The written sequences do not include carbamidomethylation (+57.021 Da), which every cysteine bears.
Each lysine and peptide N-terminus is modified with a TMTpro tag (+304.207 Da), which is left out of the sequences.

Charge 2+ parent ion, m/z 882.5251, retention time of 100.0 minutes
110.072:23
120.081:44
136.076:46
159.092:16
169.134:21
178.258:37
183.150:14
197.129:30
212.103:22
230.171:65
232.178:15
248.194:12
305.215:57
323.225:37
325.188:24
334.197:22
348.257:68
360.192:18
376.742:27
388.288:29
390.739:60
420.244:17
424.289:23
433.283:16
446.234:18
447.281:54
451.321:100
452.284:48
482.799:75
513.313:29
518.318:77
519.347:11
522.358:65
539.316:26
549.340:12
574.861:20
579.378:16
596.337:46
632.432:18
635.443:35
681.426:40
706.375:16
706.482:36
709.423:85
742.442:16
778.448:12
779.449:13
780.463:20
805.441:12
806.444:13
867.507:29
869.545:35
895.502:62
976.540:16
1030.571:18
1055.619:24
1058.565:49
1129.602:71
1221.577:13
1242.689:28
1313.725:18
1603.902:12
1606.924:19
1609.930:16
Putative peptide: FSGLWYAIAK
Est. probability: 99%
Close rivals: none found
PTMs: only the fixed ones | Formula: C74[13C]14H132N14[15N]4O19 | Theoretical neutral mass: 1763.0267 Da | Precursor mass error: +5.1 ppm | Share of listed intensity explained: 48% | Cleavages seen: 9 of 9 | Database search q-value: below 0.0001 | Observed mass: 1763.036 Da | Residues the ladder does not order: none
Identified fragments: y1 451.321, b4 709.423, b7 1129.602, y2 522.358, b5 895.502, whole tag 305.215, b6 1058.565, b1 452.284, b3 596.337, imm Y 136.076, imm F 120.081, a4 681.426, y4 706.482, y5 869.545, y3 635.443, a5 867.507, b8 1242.689, b2 539.316, y6 1055.619, a1 424.289, b9 1313.725, a6 1030.571, imm W 159.092

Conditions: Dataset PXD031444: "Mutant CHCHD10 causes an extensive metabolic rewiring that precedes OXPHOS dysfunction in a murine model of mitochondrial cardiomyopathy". Sample source (organism): Mus musculus. Experimental condition: material: heart. Protease: trypsin. The mass spectrometer used was Orbitrap Fusion Lumos, with HCD as the fragmentation method.